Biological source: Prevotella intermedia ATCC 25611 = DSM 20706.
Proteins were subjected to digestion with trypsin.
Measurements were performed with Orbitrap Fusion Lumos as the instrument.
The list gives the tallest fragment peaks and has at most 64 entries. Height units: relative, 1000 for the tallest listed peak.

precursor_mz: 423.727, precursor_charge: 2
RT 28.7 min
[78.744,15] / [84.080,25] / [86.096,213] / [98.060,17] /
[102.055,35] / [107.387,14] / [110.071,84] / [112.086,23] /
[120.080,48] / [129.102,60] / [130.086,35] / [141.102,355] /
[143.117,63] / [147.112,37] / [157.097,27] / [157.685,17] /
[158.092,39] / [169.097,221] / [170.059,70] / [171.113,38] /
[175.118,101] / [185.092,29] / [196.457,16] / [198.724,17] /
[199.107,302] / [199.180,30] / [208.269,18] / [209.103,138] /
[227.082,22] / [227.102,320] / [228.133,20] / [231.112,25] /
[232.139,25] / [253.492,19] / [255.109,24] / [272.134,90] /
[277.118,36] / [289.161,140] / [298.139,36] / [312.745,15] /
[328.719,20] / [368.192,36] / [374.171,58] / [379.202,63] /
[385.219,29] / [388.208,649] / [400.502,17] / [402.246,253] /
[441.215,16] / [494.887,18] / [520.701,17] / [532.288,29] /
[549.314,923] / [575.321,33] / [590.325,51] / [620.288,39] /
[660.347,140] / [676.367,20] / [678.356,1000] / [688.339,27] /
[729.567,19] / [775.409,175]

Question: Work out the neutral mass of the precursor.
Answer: The neutral mass is 845.439 Da, from (m/z − 1.00728) × 2.

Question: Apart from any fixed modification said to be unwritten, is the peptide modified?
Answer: The answer is no.

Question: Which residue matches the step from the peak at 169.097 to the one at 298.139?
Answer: Observed difference: 129.042. Matching residue: glutamate (E). Residue mass: 129.043.

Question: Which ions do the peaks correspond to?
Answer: 175.118 (y1) | 289.161 (y2) | 402.246 (y3) | 549.314 (y4) | 678.356 (y5) | 775.409 (y6) | 388.208 (y6++) | 169.097 (b2) | 298.139 (b3) | 158.092 (y1-NH3) | 272.134 (y2-NH3) | 385.219 (y3-NH3) | 532.288 (y4-NH3) | 660.347 (y5-H2O) | 379.202 (y6-H2O++) | 141.102 (a2) | 199.107 (int(PE-CO)) | 227.102 (int(PE)) | 228.133 (int(LN)) | 277.118 (int(EF)) | 374.171 (int(PEF)) | 86.096 (imm. L/I) | 102.055 (imm. E) | 112.086 (imm. R-NH3) | 120.080 (imm. F)

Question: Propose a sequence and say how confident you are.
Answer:
* APEFLNR (confident, 99%)

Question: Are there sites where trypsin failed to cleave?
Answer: None.

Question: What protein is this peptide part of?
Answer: ATP-dependent Clp protease ATP-binding subunit (CTI16_09790, A0A3R8G7R2), residues 733 to 739; the same sequence is also encoded elsewhere (other genes: 10).